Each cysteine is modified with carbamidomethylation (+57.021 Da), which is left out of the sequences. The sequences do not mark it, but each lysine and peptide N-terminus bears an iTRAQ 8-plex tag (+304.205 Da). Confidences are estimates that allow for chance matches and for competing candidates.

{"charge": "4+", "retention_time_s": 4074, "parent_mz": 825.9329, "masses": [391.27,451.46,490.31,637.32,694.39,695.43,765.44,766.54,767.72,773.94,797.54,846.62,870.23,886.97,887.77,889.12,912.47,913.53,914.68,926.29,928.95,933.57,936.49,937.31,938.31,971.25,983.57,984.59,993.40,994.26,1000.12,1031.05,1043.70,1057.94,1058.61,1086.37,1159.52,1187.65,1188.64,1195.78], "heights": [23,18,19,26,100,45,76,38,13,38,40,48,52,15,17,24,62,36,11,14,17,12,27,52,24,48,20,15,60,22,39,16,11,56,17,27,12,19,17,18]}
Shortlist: {"GLVEDDFLM(ox)KVLEGM(ox)AFAGFVSER": "99%"}
Modified residues: oxidation on M9 and oxidation on M15
Molecular formula: C134[13C]14H234N34[15N]2O44S2
Calculated monoisotopic mass: 3299.7031 Da
Explained intensity: 57%
Bonds covered: 13 of 23
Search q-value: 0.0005
Source protein: SET binding factor 1 (Sbf1, M0RAP5)
Peak identities: 391.27 = y3+ | 490.31 = y4+ | 637.32 = y5+ | 694.39 = y6+ | 765.44 = y7+ | 912.47 = y8+ | 983.57 = y9+ | 1187.65 = y11+ | 933.57 = b6+ | 886.97 = b10++ | 936.49 = b11++ | 993.40 = b12++ | 1057.94 = b13++ | 1086.37 = b14++ | 1159.52 = b15++ | 695.43 = y6+ isotope | 766.54 = y7+ isotope | 913.53 = y8+ isotope | 984.59 = y9+ isotope | 1188.64 = y11+ isotope

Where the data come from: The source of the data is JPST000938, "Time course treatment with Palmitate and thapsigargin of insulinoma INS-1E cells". Organism: Rattus rattus. Experimental condition: material: INS-1E insulinoma cells; strain: INS-1E. Proteins were cut into peptides with trypsin. Measured on LTQ Orbitrap Velos (CID). The fragment scans are low resolution (about ±0.5 m/z).